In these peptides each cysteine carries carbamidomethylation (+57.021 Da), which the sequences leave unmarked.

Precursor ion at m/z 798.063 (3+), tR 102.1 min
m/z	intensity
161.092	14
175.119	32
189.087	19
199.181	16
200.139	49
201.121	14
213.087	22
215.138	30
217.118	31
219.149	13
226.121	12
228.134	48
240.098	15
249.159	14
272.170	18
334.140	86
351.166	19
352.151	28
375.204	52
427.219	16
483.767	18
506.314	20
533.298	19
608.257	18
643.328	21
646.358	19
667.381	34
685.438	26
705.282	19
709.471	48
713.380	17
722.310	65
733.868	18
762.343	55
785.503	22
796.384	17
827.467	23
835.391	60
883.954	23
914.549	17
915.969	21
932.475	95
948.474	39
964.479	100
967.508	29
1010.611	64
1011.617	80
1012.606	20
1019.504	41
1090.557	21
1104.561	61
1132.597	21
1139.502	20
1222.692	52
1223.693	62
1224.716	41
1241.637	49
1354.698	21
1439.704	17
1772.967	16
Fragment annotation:
161.092 a2
175.119 y1
189.087 b2
334.140 b3-H2O
352.151 b3
427.219 int LPSE
932.475 y16-CH4SO^2
964.479 y16^2
967.508 y8
1104.561 y9
1354.698 y11
Peptide candidates:
1) TSYLPSEIM[Oxidation]LHHCFASLLTR [90%]
Theoretical neutral mass: 2391.1715 Da
Protein's organism: Homo sapiens
Measured neutral mass: 2391.167 Da

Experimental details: The analysed material came from Homo sapiens. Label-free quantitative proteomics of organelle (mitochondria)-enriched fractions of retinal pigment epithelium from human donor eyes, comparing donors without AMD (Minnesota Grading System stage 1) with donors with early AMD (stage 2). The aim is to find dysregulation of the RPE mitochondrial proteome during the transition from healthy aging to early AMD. Recorded for this sample: material: retinal pigment epithelium, organelle-enriched fraction; clinical group: early AMD (Minnesota Grading System stage 2). Proteins were cut into peptides with trypsin. Data acquired on Orbitrap Fusion Lumos.